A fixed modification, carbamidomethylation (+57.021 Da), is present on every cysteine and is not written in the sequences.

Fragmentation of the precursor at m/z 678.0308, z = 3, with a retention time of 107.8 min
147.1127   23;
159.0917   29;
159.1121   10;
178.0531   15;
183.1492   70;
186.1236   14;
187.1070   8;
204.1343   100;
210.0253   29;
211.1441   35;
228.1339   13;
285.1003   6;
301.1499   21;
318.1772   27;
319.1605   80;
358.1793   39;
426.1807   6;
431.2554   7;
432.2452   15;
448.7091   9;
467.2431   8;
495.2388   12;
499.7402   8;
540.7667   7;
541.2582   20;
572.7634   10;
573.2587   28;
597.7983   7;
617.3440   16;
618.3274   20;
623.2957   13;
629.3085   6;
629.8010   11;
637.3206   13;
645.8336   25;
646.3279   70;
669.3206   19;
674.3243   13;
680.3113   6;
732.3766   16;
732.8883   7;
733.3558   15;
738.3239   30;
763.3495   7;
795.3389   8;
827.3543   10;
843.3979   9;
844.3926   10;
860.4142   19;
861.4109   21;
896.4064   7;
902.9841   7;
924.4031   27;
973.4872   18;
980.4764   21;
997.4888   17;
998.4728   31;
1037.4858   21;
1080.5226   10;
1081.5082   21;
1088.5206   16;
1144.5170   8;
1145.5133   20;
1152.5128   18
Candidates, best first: {"VQELVTELAESKDTLTQK": "low"}
Annotation: y1 147.1127; y11++ 617.3440; y13++ 732.3766; y16++ 902.9841; b2 228.1339

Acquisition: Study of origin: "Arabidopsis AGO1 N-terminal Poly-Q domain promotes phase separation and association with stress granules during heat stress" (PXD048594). The sample was taken from Arabidopsis thaliana. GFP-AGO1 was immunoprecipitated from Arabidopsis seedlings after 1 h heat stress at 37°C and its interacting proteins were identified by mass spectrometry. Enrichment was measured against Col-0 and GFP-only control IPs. The sample: material: seedlings, GFP immunoprecipitate. The peptides come from proteins digested with trypsin. The spectra were recorded on Q Exactive Plus.